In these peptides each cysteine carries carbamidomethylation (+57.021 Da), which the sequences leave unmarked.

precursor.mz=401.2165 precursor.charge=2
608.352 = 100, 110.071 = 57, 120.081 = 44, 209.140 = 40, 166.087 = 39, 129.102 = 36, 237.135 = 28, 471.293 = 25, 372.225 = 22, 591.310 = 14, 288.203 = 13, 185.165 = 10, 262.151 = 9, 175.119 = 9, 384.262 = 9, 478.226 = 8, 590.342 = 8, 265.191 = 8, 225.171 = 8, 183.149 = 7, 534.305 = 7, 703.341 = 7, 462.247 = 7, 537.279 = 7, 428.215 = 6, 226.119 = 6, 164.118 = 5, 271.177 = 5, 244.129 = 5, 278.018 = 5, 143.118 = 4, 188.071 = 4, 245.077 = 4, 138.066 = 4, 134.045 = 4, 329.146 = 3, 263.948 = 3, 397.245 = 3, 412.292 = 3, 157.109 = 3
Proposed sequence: HVKDGVF (0.80)
Neutral mass: 800.418 Da
Assignments:
- 110.07: imm(H)
- 120.08: imm(F)
- 209.14: a_2
- 166.09: y_1
- 237.14: b_2
- 462.25: b_4-H2O
- 537.28: b_5

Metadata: Sample species: Caenorhabditis elegans. Recorded for this sample: strain: syp-4::ha(ie29); gfp::cosa-1(meIs8); genotype: HA-tagged SYP-4, GFP-tagged COSA-1; material: meiotic nuclei from germline; time: young adult (48 hours after L1); medium: peptone-enriched nematode growth medium with E. coli OP50; treatment: bait: anti-HA antibody (SYP-4::HA); extract: anti-HA immunoprecipitation, in-gel digestion. For digestion, chymotrypsin was used.